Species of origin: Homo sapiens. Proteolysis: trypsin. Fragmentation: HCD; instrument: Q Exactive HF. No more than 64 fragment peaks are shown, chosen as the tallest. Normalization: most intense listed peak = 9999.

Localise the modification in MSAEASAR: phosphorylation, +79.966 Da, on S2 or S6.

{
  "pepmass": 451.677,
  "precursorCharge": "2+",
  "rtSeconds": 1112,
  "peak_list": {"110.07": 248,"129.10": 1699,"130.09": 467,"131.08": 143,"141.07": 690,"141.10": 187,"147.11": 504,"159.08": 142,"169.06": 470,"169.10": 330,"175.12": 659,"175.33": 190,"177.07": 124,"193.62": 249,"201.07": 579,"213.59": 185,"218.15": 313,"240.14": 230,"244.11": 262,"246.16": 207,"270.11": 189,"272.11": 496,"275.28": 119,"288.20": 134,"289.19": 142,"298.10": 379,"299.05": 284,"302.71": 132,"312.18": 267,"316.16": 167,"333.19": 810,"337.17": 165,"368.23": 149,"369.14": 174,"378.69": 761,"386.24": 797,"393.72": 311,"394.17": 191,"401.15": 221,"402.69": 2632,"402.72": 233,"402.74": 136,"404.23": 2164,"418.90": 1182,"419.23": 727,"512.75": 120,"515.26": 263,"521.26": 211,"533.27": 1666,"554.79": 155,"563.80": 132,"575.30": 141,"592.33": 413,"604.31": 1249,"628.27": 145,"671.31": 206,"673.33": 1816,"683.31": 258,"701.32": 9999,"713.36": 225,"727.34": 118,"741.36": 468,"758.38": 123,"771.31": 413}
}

Modification site S2, peptide MS[Phospho]AEASAR. The site that agrees with y4 at 404.23, y5 at 533.27 and y6 at 604.31 is S2 and not S6.

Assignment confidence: 0.99
Fragment matches:
| m/z | ion |
|---|---|
| 175.12 | y1 |
| 201.07 | b2-98 |
| 246.16 | y2 |
| 272.11 | b3-98 |
| 299.05 | b2 |
| 316.16 | y3-17 |
| 333.19 | y3 |
| 337.17 | y7-98^2 |
| 401.15 | b4-98 |
| 402.69 | precursor-98^2 |
| 404.23 | y4 |
| 515.26 | y5-18 |
| 533.27 | y5 |
| 604.31 | y6 |
| 673.33 | y7-98 |
| 771.31 | y7 |